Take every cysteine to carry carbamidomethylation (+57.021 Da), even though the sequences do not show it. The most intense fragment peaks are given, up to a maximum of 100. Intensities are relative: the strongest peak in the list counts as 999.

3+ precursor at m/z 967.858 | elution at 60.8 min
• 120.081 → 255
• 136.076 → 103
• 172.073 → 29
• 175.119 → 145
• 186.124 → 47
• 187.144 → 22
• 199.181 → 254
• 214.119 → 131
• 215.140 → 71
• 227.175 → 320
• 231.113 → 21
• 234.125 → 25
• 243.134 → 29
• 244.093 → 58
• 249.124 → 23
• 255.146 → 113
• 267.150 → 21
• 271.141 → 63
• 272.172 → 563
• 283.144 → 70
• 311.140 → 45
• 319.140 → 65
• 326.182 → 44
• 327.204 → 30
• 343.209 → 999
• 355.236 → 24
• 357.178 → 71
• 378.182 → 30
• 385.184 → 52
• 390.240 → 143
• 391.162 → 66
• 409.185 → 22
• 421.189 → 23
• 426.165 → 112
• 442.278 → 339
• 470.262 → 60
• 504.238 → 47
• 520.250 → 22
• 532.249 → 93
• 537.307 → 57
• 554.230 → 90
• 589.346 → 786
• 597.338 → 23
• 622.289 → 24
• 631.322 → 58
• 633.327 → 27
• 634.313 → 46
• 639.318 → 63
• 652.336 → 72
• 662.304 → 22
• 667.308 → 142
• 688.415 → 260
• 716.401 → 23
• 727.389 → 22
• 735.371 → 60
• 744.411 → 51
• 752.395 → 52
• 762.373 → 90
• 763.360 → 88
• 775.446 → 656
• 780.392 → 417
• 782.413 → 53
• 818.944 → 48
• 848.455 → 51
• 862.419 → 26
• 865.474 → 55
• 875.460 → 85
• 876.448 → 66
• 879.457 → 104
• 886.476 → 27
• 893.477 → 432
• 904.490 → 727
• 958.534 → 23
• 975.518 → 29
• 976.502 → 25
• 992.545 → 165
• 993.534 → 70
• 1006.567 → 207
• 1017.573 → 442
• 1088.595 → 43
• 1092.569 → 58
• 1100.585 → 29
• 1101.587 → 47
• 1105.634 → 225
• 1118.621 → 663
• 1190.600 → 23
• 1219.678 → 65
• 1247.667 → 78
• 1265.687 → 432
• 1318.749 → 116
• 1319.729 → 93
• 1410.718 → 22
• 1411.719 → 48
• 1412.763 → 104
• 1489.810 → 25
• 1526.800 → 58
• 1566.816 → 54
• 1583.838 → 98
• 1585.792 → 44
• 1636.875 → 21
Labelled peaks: 175.119 y1 +R, 272.172 y2 +P, 343.209 y3 +A, 442.278 y4 +V, 589.346 y5 +F, 688.415 y6 +V, 775.446 y7 +S, 904.490 y8 +E, 1017.573 y9 +L, 1118.621 y10 +T, 1265.687 y11 +F, 1412.763 y12 +F, 1526.800 y13 +N, 227.175 b2 +II, 390.240 b3 +Y, 537.307 b4 +F, 652.336 b5 +D, 780.392 b6 +Q, 893.477 b7 +I, 1006.567 b8 +L, 1105.634 b9 +V, 1219.678 b10 +N, 1318.749 b11 +V, 1489.810 b13 +GN, 1636.875 b14 +F, 255.146 y2-NH3, 326.182 y3-NH3, 886.476 y8-H2O, 1101.587 y10-NH3, 763.360 b6-NH3, 875.460 b7-H2O, 876.448 b7-NH3, 1088.595 b9-NH3, 199.181 a2, 752.395 a6, 172.073 int. GN, 186.124 int. VN-CO, 187.144 int. TL-CO, 214.119 int. VN, 215.140 int. TL, 231.113 int. FT-H2O, 243.134 int. LE, 244.093 int. DQ, 249.124 int. FT, 271.141 int. NVG, 283.144 int. YF-CO, 311.140 int. YF, 319.140 int. GNF, 327.204 int. LVN, 355.236 int. QIL, 357.178 int. DQI, 385.184 int. NVGN, 391.162 int. FDQ, 409.185 int. NFF, 426.165 int. YFD, 470.262 int. DQIL, 120.081 F immonium, 136.076 Y immonium
Peptide candidates:
1. IIYFDQILVNVGNFFTLESVFVAPR - almost certain, 99%
Calculated monoisotopic mass: 2900.5477 Da | Share of listed intensity explained: 83% | Bond coverage: 23 of 24 | Neutral mass: 2900.552 Da

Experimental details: The sample was prepared from Homo sapiens. enzyme=trypsin. Fragmentation: HCD.